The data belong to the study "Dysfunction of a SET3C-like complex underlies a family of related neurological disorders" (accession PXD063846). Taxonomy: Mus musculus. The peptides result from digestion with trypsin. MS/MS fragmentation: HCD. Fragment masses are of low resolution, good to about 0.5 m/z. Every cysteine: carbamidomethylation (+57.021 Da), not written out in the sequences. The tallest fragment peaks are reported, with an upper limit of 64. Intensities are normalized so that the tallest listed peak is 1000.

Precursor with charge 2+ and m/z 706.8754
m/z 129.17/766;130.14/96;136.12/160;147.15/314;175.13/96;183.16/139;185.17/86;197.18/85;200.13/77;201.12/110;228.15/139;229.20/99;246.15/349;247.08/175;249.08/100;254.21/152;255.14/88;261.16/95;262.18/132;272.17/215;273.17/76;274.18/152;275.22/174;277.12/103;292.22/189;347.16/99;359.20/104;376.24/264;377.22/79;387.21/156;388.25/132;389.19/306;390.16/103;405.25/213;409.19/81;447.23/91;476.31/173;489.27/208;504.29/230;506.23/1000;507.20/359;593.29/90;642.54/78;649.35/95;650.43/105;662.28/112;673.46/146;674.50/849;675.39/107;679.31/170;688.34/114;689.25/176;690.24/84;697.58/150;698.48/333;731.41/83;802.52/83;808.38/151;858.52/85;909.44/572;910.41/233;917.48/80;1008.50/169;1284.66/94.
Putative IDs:
1. KYLVTEW(+3.99)LNDK (90%)
Modifications: oxidation to kynurenine on W7
Chemical formula: C65H101N15O20
Cleavages seen: 10 of 10
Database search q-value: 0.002
Protein match: Histone-lysine N-methyltransferase SETD5 (Setd5, Q5XJV7)
Protein positions: 701-711
Observed mass: 1411.736 Da
Marked peaks:
129.17  y1-H2O
136.12  Imm-Y
147.15  y1
262.18  y2
274.18  b2-H2O
275.22  b2-NH3
292.22  b2
359.20  y3-NH3
376.24  y3
387.21  b3-H2O
405.25  b3
476.31  a4
489.27  y4
504.29  b4
662.28  y5-NH3
679.31  y5
808.38  y6
909.44  y7
910.41  y7 13C
1008.50  y8
1284.66  y10